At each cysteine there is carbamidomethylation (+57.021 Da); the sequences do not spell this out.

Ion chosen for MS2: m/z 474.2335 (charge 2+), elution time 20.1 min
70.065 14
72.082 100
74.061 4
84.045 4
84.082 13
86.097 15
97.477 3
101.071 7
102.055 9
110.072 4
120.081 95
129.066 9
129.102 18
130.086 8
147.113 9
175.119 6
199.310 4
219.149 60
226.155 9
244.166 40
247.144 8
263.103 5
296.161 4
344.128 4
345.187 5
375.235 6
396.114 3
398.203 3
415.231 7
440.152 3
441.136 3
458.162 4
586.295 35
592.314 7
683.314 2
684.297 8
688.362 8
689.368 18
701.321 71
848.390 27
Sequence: VFDGNGNPK 0.99
Calculated monoisotopic mass: 946.4508 Da | Mass error: +1.7 ppm | Intensity explained: 81% | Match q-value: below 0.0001 | Neutral mass: 946.452 Da
Identified fragments:
| m/z | ion |
|---|---|
| 147.113 | y1 +K |
| 244.166 | y2 +P |
| 415.231 | y4 +GN |
| 586.295 | y6 +GN |
| 701.321 | y7 +D |
| 848.390 | y8 +F |
| 247.144 | b2 +VF |
| 129.102 | y1-H2O |
| 130.086 | y1-NH3 |
| 226.155 | y2-H2O |
| 398.203 | y4-NH3 |
| 683.314 | y7-H2O |
| 684.297 | y7-NH3 |
| 219.149 | a2 |
| 263.103 | int FD |
| 70.065 | imm P |
| 72.082 | imm V |
| 84.082 | imm K-NH3 |
| 120.081 | imm F |

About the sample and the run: Recorded for this sample: organism: Treponema phagedenis; material: cell pellet. Cleavage enzyme: trypsin. Data were collected on Q Exactive.